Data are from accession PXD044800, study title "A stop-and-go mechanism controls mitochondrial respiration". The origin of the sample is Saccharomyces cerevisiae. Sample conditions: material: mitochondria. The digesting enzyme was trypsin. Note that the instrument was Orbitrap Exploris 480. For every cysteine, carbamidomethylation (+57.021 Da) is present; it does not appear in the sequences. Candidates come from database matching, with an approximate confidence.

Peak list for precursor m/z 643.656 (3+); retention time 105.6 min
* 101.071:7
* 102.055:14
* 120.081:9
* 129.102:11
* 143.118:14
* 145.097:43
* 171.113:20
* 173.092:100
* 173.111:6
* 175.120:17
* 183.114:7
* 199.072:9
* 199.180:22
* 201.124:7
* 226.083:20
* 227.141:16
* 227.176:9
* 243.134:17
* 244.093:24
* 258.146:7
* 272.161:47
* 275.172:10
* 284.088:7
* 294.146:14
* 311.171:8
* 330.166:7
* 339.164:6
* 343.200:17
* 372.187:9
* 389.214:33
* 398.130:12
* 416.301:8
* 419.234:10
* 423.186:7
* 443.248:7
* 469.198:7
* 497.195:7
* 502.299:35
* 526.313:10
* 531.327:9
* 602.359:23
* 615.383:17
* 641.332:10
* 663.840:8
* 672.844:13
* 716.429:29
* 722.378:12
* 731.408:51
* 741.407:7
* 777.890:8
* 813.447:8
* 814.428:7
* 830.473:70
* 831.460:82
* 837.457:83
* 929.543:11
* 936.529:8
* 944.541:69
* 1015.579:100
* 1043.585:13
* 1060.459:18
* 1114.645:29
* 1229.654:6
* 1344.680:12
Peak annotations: 102.055 -> a_1, 175.120 -> y_1, 226.083 -> b_2-H2O, 244.093 -> b_2, 339.164 -> b_3-H2O, 416.301 -> y_3, 469.198 -> b_4-NH3, 531.327 -> y_4, 602.359 -> y_5, 663.840 -> y_12-H2O²⁺, 672.844 -> y_12²⁺, 722.378 -> y_13²⁺, 731.408 -> y_6, 777.890 -> y_14-H2O²⁺, 813.447 -> y_7-NH3, 830.473 -> y_7, 929.543 -> y_8, 1043.585 -> y_9, 1229.654 -> y_11, 1344.680 -> y_12
Candidates:
1. ENLEVS(fo)GENVVEADLKR | 90%
Modified residues: formylation on S6
Explained intensity: 25%
Bond coverage: 12 of 16
Source protein: Cytochrome b-c1 complex subunit 2, mitochondrial (QCR2, P07257)
Location: 183-199
Organism: Saccharomyces cerevisiae